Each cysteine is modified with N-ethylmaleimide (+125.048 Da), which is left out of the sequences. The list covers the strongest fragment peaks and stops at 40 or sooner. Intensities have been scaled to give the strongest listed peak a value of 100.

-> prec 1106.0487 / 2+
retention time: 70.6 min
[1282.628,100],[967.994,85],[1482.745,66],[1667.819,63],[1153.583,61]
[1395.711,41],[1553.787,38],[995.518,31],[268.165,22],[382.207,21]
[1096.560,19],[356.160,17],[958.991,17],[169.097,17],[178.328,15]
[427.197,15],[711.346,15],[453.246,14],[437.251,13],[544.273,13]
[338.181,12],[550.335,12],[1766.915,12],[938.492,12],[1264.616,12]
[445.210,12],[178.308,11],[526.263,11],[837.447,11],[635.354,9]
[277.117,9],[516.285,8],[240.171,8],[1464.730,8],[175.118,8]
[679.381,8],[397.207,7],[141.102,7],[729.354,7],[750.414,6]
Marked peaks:
mz,ion
175.118,y1
338.181,y2
437.251,y3
550.335,y4
679.381,y5
750.414,y6
837.447,y7
938.492,y8
995.518,y9
1096.560,y10
1153.583,y11
1282.628,y12
1395.711,y13
1482.745,y14
1553.787,y15
1667.819,y16
1766.915,y17
967.994,y19^2+
277.117,b2
445.210,b4
544.273,b5
729.354,b7
1264.616,y12-H2O
1464.730,y14-H2O
958.991,y19-H2O^2+
356.160,b3-H2O
427.197,b4-H2O
526.263,b5-H2O
711.346,b7-H2O
516.285,a5
141.102,internal PA-CO
169.097,internal PA
268.165,internal PAV
382.207,internal PAVN
453.246,internal PAVNA
Proposed peptide: EFPAVNASIEGTGTSAEIVYR
Probability correct: 99%
PTMs: none
Precursor mass error: -1.2 ppm
Observed mass: 2210.083 Da
Order not fixed by the main ion series: E1-F2, P3-A4

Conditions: The study's record names Yarrowia lipolytica and Rhodotorula toruloides. Sample details: strain: IFO0880; material: cells; method: label-free data-dependent acquisition, Orbitrap Fusion Lumos. The protease here was trypsin. The fragmentation method was HCD.